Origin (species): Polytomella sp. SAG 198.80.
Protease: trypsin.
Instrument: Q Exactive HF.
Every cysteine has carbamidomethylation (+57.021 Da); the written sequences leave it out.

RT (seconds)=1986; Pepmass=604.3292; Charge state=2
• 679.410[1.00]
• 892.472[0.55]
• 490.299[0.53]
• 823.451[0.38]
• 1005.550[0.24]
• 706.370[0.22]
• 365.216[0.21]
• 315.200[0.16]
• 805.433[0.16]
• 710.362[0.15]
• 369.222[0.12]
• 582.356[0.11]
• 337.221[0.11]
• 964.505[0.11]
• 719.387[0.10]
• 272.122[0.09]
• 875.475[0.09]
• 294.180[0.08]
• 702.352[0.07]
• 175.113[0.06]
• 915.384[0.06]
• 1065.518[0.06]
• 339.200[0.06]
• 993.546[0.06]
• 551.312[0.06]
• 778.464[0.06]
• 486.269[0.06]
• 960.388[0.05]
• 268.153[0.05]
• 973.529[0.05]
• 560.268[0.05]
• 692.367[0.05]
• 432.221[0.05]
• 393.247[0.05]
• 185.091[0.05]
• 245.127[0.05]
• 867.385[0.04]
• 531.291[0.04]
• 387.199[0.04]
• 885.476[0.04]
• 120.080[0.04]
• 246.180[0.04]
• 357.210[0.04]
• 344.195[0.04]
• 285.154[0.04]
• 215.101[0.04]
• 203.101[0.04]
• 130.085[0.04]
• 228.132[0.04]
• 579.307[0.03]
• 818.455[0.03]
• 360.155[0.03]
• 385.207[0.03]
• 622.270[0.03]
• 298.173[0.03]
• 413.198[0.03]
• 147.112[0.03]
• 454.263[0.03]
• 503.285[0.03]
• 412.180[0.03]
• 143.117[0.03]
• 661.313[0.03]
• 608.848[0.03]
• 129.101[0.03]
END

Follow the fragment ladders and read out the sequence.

A precursor at m/z 604.3292 with charge 2+ means a neutral mass of 1206.644 Da.

With water plus a proton (19.018) as the starting point, the y ladder from the C-terminus reads:
y1 147.112: +128.094 = K
y2 246.180: +99.068 = V
y3 393.247: +147.067 = F
y4 490.299: +97.052 = P
y6 706.370: +216.071 = maybe D + T, or E + S; order not shown
y7 805.433: +99.063 = V
y8 892.472: +87.039 = S
y9 1005.550: +113.078 = L/I
MH+ exceeds the last y ion by 202.10, corresponding to a mass that would fit T + T

What the steps support is <202.10>LSV<216.071>PFVK; they leave the rest open. L is written for L/I.

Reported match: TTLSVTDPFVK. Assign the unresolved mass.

TT weighs 202.095, for the gap of 202.10.
TD weighs 216.075, for the gap of 216.071.
The peptide's calculated mass is 1206.650 Da.

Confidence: secure, 99%
Matched peaks: immonium F = 120.080 | y1-H2O = 129.101 | y1-NH3 = 130.085 | y1 = 147.112 | b2-H2O = 185.091 | b2 = 203.101 | y2 = 246.180 | b3-H2O = 298.173 | internal PFV = 344.195 | internal DPF = 360.155 | b4-H2O = 385.207 | y3 = 393.247 | internal VTDP = 413.198 | y4 = 490.299 | y9^2+ = 503.285 | y6 = 706.370 | y7 = 805.433 | y8 = 892.472 | y9 = 1005.550